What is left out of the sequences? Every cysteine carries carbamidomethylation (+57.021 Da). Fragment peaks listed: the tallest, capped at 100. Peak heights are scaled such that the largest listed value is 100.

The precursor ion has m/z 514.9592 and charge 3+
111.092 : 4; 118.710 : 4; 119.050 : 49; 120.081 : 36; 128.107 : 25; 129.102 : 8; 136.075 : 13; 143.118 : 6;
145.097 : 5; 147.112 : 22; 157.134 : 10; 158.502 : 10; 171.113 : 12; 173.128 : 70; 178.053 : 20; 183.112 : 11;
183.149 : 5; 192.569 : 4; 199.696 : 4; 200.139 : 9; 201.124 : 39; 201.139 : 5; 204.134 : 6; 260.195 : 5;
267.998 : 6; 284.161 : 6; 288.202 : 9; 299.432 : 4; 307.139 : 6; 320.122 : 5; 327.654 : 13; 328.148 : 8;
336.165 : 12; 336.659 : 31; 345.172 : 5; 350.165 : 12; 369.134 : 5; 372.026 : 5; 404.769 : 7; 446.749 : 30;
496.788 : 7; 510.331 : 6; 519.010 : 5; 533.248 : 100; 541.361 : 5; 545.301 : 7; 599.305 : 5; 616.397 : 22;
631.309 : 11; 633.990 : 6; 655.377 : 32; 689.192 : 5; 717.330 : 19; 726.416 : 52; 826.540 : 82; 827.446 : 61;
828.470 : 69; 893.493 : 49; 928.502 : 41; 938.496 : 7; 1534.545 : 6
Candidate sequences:
#1 FRDNPSPLTVVLGK, probability 90%
Theoretical neutral mass: 1541.8566 Da | Mass error: -0.5 ppm | Share of listed intensity explained: 29% | Bond coverage: 5 of 13 | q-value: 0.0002 | Measured neutral mass: 1541.856 Da | Order not fixed by the main ion series: F1-N4, P5-S6, P7-L8, T9-L12
Identified fragments:
| m/z | ion |
|---|---|
| 120.081 | immonium F |
| 129.102 | y1-H2O |
| 147.112 | y1 |
| 204.134 | y2 |
| 307.139 | b5-NH3(2+) |
| 350.165 | b6-H2O(2+) |
| 404.769 | y8-H2O(2+) |
| 510.331 | internal-PLTVV |
| 533.248 | b4 |
| 616.397 | y6 |
| 717.330 | b6 |
| 826.540 | y8 |

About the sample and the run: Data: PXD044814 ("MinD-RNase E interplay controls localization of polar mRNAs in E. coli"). organism=Escherichia coli. Sample details: strain: chi1488 (minicell-producing); material: minicells (cell poles); extract: anti-GFP pull-down of MS2-GFP-bound RNA, on-bead tryptic digest. For digestion, trypsin was used. These spectra were measured on Q Exactive Plus. Fragment peaks have been charge-reduced to 1+ wherever their charge could be determined.